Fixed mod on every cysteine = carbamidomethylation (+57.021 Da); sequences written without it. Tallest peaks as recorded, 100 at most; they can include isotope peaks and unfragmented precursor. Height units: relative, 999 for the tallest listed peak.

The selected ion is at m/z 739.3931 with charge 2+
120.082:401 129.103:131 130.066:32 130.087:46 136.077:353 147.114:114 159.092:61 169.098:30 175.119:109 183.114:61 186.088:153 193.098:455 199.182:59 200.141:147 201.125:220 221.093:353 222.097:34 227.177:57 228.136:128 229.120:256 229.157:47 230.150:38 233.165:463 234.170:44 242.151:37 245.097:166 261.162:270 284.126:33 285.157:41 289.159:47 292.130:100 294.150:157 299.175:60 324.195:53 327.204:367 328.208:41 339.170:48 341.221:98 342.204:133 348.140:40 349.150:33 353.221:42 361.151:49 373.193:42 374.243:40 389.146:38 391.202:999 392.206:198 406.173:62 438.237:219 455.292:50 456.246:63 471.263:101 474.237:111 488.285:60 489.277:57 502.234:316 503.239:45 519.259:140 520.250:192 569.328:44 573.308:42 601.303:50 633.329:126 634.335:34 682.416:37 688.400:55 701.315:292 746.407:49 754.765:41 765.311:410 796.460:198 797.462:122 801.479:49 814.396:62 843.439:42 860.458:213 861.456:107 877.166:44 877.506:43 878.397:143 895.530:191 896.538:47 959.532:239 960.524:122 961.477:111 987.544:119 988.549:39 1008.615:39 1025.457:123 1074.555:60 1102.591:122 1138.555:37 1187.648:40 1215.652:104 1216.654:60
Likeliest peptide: GYANLVNLIEPM[+15.9949]K
Probability: 99%
Modifications: oxidation on M12 | Calculated mass: 1476.7647 Da | Mass error: +4.7 ppm | Explained intensity: 51% | Bonds covered: 11 of 12 | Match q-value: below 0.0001 | Observed mass: 1476.772 Da
Ion assignments: 129.103 y(1)-H2O, 130.087 y(1)-NH3, 136.077 imm. Y, 147.114 y(1), 193.098 a(2), 221.093 b(2), 222.097 b(2) isotope, 230.150 y(2)-CH4SO, 292.130 b(3), 294.150 y(2), 299.175 int ANL, 327.204 y(3)-CH4SO, 328.208 y(3)-CH4SO isotope, 341.221 int NLI, 349.150 int YAN, 373.193 y(3)-H2O, 389.146 b(4)-NH3, 391.202 y(3), 392.206 y(3) isotope, 406.173 b(4), 456.246 y(4)-CH4SO, 471.263 y(8)-H2O²⁺, 502.234 b(5)-NH3, 503.239 b(5)-NH3 isotope, 519.259 b(5), 520.250 y(4), 569.328 y(5)-CH4SO, 601.303 b(6)-NH3, 633.329 y(5), 634.335 y(5) isotope, 682.416 y(6)-CH4SO, 746.407 y(6), 796.460 y(7)-CH4SO, 797.462 y(7)-CH4SO isotope, 843.439 y(7)-NH3, 860.458 y(7), 861.456 y(7) isotope, 895.530 y(8)-CH4SO, 896.538 y(8)-CH4SO isotope, 959.532 y(8), 1008.615 y(9)-CH4SO

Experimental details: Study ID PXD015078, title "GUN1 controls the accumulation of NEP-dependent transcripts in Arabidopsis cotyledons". Organism: Arabidopsis thaliana. Experimental condition: strain: Col-0; genotype: wild type; material: seedlings (cotyledons); treatment: lincomycin; time: 6 days after sowing; extract: soluble protein fraction. Enzyme used for proteolysis: trypsin. Mass spectrometer used: Q Exactive.